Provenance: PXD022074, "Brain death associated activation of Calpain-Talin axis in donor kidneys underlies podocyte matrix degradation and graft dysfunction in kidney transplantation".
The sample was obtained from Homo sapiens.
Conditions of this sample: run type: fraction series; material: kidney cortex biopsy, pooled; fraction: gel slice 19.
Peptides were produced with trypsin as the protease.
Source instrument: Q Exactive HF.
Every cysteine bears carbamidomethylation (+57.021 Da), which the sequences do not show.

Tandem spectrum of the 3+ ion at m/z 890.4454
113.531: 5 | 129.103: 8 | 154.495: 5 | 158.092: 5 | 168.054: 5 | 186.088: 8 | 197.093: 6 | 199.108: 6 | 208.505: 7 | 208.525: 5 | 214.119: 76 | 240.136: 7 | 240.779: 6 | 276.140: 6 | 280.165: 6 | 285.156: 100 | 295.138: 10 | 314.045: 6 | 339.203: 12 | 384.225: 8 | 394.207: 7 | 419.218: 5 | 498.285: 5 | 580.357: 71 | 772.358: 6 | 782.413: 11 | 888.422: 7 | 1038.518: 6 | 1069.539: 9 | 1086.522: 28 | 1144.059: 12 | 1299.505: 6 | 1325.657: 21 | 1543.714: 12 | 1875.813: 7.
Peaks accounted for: 580.357 is y5 | 782.413 is y7 | 1069.539 is y9 | 1325.657 is y12 | 1543.714 is y14 | 772.358 is y14++ | 888.422 is y16++ | 1086.522 is y20++ | 214.119 is b2 | 285.156 is b3 | 384.225 is b4 | 129.103 is y1-H2O | 197.093 is b2-NH3 | 158.092 is internal NA-CO | 186.088 is internal NA | 199.108 is internal PT
Peptide: VNAVNPTVVMTSMGQATWSDPHKAK
Confidence: 0.90
Mods: none | Molecular formula: C115H185N33O36S2 | Calculated mass: 2668.3101 Da | Explained intensity: 75% | Bond coverage: 10 of 24 | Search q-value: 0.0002 | Stretches of unproven order: V1-N2, P6-V9, M10-T11, S12-M13, G14-A16, T17-W18, S19-D20, P21-K25